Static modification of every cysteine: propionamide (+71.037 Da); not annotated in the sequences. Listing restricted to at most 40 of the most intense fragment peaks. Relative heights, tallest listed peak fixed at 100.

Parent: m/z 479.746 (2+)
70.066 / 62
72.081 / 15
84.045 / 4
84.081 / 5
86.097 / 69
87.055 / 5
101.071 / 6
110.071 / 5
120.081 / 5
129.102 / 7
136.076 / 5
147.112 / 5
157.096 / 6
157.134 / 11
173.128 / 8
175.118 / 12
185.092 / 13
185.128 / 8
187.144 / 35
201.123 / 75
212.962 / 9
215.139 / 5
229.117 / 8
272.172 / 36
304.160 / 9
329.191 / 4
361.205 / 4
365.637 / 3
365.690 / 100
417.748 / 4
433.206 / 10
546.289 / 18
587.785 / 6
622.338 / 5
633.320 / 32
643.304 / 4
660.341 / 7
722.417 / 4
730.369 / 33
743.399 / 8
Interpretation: DLPSIEER
Confidence: secure
Formula: C40H67N11O16 | Theoretical neutral mass: 957.4767 Da | Intensity explained: 67% | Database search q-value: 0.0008 | Protein match: Collagen alpha-3(VI) chain (COL6A3, E1BB91) | Measured neutral mass: 957.477 Da | Order taken from the database: D1-L2
Fragment assignments:
365.690,y6^2
201.123,a2
86.097,imm. L/I
70.066,imm. P
730.369,y6
633.320,y5
546.289,y4
185.092,int(PS)
175.118,y1
433.206,y3
304.160,y2
229.117,b2
157.096,int(PS-CO)
84.045,imm. E-H2O

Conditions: This one is from Bos taurus. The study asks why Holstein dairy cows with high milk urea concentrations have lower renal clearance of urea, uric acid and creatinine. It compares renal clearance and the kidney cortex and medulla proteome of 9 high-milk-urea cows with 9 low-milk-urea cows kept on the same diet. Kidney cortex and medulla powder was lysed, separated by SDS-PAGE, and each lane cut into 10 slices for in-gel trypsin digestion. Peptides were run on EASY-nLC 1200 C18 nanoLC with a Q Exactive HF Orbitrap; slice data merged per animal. Sample conditions: strain: German Holstein; material: kidney cortex and medulla; medium: total mixed ration, 15% crude protein. Enzymatic digestion was performed using trypsin. Which instrument? Q Exactive HF.